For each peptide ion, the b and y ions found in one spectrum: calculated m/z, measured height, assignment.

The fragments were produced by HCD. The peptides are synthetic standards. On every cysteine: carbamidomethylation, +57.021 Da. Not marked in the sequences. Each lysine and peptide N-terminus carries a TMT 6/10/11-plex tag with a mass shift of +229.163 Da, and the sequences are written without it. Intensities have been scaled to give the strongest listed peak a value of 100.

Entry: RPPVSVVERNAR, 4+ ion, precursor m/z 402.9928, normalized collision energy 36
• (175.119,96) [y1]
• (193.639,15) [b1^2]
• (246.156,16) [y2]
• (258.654,27) [y4^2]
• (340.226,11) [b4^2]
• (360.199,22) [y3]
• (372.709,9) [y6^2]
• (383.742,42) [b5^2]
• (386.271,9) [b1]
• (408.567,11) [y11^3]
• (417.257,20) [b9^3]
• (422.243,13) [y7^2]
• (433.276,53) [b6^2]
• (455.272,13) [b10^3]
• (465.759,100) [y8^2]
• (482.811,16) [b7^2]
• (483.324,15) [b2]
• (515.294,35) [y9^2]
• (547.332,11) [b8^2]
• (563.820,44) [y10^2]
• (612.346,25) [y11^2]
• (865.546,7) [b6]

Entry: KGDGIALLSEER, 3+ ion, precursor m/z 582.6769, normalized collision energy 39
• (175.119,48) [y1]
• (294.218,4) [b1^2]
• (304.162,54) [y2]
• (322.728,3) [b2^2]
• (380.242,100) [b3^2]
• (408.753,30) [b4^2]
• (433.204,3) [y3]
• (465.295,36) [b5^2]
• (500.813,92) [b6^2]
• (520.236,14) [y4]
• (557.355,80) [b7^2]
• (613.897,28) [b8^2]
• (633.320,16) [y5]
• (657.413,15) [b9^2]
• (721.935,13) [b10^2]
• (746.404,12) [y6]
• (786.456,11) [b11^2]
• (816.498,3) [b4]
• (817.441,19) [y7]
• (929.582,3) [b5]
• (987.547,26) [y9]
• (1000.619,6) [b6]
• (1102.574,2) [y10]
• (1113.703,2) [b7]
• (1159.595,5) [y11]

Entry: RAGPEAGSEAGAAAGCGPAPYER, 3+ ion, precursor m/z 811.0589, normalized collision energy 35
• (175.119,17) [y1]
• (370.716,18) [b5^2]
• (386.271,6) [b1]
• (395.198,4) [y7^2]
• (434.746,6) [b7^2]
• (475.213,4) [y8^2]
• (478.262,10) [b8^2]
• (542.783,56) [b9^2]
• (564.278,40) [y4]
• (578.301,40) [b10^2]
• (606.812,100) [b11^2]
• (635.315,6) [y5]
• (642.331,99) [b12^2]
• (677.849,71) [b13^2]
• (713.368,21) [b14^2]
• (732.367,28) [y6]
• (740.425,8) [b5]
• (741.879,13) [b15^2]
• (789.389,55) [y7]
• (821.894,8) [b16^2]
• (850.405,15) [b17^2]
• (934.450,9) [b19^2]
• (949.420,27) [y8]
• (955.516,5) [b8]
• (1006.441,78) [y9]
• (1077.478,56) [y10]
• (1084.558,15) [b9]
• (1148.515,45) [y11]
• (1155.596,8) [b10]
• (1212.617,10) [b11]
• (1219.552,9) [y12]
• (1276.574,23) [y13]
• (1283.654,9) [b12]
• (1347.611,15) [y14]
• (1354.691,8) [b13]
• (1482.750,6) [b15]

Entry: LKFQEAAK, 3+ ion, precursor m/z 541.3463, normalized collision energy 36
• (343.254,49) [b1]
• (350.760,51) [b2^2]
• (376.276,92) [y1]
• (388.229,4) [y5^2]
• (424.294,40) [b3^2]
• (447.313,60) [y2]
• (488.323,79) [b4^2]
• (518.350,83) [y3]
• (552.845,100) [b5^2]
• (588.363,57) [b6^2]
• (623.882,30) [b7^2]
• (640.392,77) [y7^2]
• (647.393,64) [y4]
• (775.451,34) [y5]
• (847.581,5) [b3]
• (922.520,36) [y6]
• (975.639,6) [b4]
• (1104.682,11) [b5]
• (1175.719,10) [b6]

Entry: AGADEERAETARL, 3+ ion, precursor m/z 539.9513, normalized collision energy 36
• (301.207,7) [b1]
• (358.229,5) [b2]
• (359.240,4) [y3]
• (408.738,18) [y7^2]
• (429.266,13) [b3]
• (460.288,29) [y4]
• (473.259,100) [y8^2]
• (479.743,14) [b7^2]
• (515.262,5) [b8^2]
• (537.781,81) [y9^2]
• (544.293,97) [b4]
• (579.783,26) [b9^2]
• (589.330,13) [y5]
• (630.813,2) [y11^2]
• (659.323,6) [y12^2]
• (660.367,24) [y6]
• (673.335,52) [b5]
• (802.378,8) [b6]

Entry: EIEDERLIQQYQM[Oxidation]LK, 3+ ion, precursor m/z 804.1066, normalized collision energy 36
• (359.213,10) [b1]
• (376.276,15) [y1]
• (472.297,4) [b2]
• (489.360,7) [y2]
• (501.259,4) [b6^2]
• (557.801,1) [b7^2]
• (601.339,6) [b3]
• (614.343,1) [b8^2]
• (636.395,1) [y3]
• (678.372,3) [b9^2]
• (716.366,34) [b4]
• (742.401,5) [b10^2]
• (764.454,2) [y4]
• (783.455,100) [y10^2]
• (823.933,5) [b11^2]
• (845.409,3) [b5]
• (847.977,7) [y11^2]
• (887.962,8) [b12^2]
• (927.517,2) [y5]
• (961.480,1) [b13^2]
• (1055.576,1) [y6]
• (1227.678,2) [b8]
• (1355.737,1) [b9]

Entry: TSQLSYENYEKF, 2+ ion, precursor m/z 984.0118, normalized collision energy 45
• (331.218,53) [b1]
• (418.250,50) [b2]
• (523.344,34) [y2]
• (546.308,100) [b3]
• (652.387,13) [y3]
• (659.393,33) [b4]
• (746.425,41) [b5]
• (815.450,11) [y4]
• (909.488,5) [b6]
• (929.493,6) [y5]
• (1038.531,9) [b7]
• (1152.573,9) [b8]